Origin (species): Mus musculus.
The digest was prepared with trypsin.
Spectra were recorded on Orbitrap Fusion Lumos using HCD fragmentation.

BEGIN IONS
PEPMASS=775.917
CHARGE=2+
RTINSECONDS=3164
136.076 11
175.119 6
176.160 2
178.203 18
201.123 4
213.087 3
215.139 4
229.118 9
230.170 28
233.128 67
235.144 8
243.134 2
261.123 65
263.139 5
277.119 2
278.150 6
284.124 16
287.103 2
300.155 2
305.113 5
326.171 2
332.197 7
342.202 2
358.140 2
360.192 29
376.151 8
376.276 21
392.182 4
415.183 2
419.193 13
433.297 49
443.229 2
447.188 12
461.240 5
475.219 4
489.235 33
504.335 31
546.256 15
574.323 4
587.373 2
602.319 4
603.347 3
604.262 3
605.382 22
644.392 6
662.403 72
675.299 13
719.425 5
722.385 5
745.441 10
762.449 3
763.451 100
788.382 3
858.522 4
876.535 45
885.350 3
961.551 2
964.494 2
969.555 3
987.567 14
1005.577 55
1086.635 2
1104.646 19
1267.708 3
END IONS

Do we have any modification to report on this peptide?
Yes - a TMT 6/10/11-plex tag on K13.

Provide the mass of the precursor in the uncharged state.
Neutral mass = 2 × (m/z − 1.00728) = 1549.819 Da.

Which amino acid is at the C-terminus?
Lysine [K].

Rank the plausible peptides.
  ADPYVEITGTAGK[TMT6plex], 99%

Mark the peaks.
y6 = 763.451, y5 = 662.403, int PY-CO = 233.128, int PY = 261.123, y8 = 1005.577, y2 = 433.297, y7 = 876.535, int PYVE = 489.235, y3 = 504.335, int PYV = 360.192, cleaved tag = 230.170, y4 = 605.382, y1 = 376.276, y9 = 1104.646, b3 = 284.124, b5 = 546.256, y8-H2O = 987.567, b6 = 675.299, a4 = 419.193, b4 = 447.188, imm Y = 136.076, y6-H2O = 745.441, int VE = 229.118, int DPY = 376.151, int YV-CO = 235.144, y5-H2O = 644.392, int YV = 263.139, y7-H2O = 858.522, int YVE = 392.182, int PYVEI = 602.319, int IT = 215.139, int DPYV = 475.219, int VE-CO = 201.123, int DP = 213.087, y10 = 1267.708, b7 = 788.382, int EI = 243.134, y4-H2O = 587.373, int VEI = 342.202, y9-H2O = 1086.635

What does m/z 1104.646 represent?
mz=1104.646; ion=y9; description=the last 9 residues (VEITGTAGK), charge 1+

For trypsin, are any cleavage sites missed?
No site was missed.

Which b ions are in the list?
b3, b4, b5, b6 and b7.